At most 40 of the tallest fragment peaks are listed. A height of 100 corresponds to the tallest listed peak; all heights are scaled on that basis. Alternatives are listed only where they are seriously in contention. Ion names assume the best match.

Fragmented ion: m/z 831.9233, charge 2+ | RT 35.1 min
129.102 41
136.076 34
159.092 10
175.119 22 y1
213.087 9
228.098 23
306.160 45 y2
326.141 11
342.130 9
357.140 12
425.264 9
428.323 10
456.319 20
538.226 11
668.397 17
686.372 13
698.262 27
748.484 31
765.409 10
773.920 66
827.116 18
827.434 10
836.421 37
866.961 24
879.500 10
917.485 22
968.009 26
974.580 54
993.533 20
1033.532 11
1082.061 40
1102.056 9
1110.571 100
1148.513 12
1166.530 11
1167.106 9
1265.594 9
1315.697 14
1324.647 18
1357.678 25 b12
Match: SLMQRLELVGDDMR (confidence 0.60)
Measured neutral mass: 1661.832 Da
Probable co-eluting peptide: KLDETVYDDSVLDYPGDSPEDPEPLLIHR, 4+, precursor 832.65. Ions: 425.264 -> y3 | 686.372 -> b6 | 748.484 -> y6 | 974.580 -> y8 | 1265.594 -> b11 | 1315.697 -> y11

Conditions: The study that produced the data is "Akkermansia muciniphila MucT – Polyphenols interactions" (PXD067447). Sample source (organism): Akkermansia muciniphila ATCC BAA-835. Sample details: strain: MucT (ATCC BAA-835); material: cells; medium: basal medium; treatment: vehicle control; time: 21 h. For digestion, trypsin was used. Mass spectrometer Orbitrap Exploris 480, fragmentation HCD.